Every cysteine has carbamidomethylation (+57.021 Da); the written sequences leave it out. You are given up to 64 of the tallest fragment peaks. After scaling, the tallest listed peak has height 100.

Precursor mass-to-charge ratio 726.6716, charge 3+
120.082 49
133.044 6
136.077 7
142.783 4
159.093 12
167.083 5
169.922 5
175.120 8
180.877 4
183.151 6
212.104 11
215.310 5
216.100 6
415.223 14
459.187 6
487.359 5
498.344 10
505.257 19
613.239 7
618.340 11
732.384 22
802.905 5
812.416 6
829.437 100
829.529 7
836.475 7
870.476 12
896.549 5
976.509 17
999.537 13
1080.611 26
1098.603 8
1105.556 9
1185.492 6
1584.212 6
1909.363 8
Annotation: y1 +R 175.120 | y4 +GSW 505.257 | y5 +I 618.340 | y6 +N 732.384 | y7 +P 829.437 | y7++ 415.223 | y8 +F 976.509 | y9 +E 1105.556 | y7-NH3 812.416 | b5-H2O 613.239 | b10-NH3 1185.492 | PN internal 212.104 | NT internal 216.100 | NTNE internal 459.187 | immonium F 120.082 | immonium W 159.093
Peptide call: ESWNNINTNEFPNIGSWR
Estimated confidence: probable
Next best: none
Modified residues: none
Elemental formula: C96H136N28O31
Precursor mass error: +0.2 ppm
Observed mass: 2176.993 Da
Peptide ends: one end was not made by the enzyme
Order not shown by the fragments: E1-N9, G15-W17

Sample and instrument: Cleavage enzyme: trypsin. Note that the data were acquired on Orbitrap Exploris 480 with HCD fragmentation.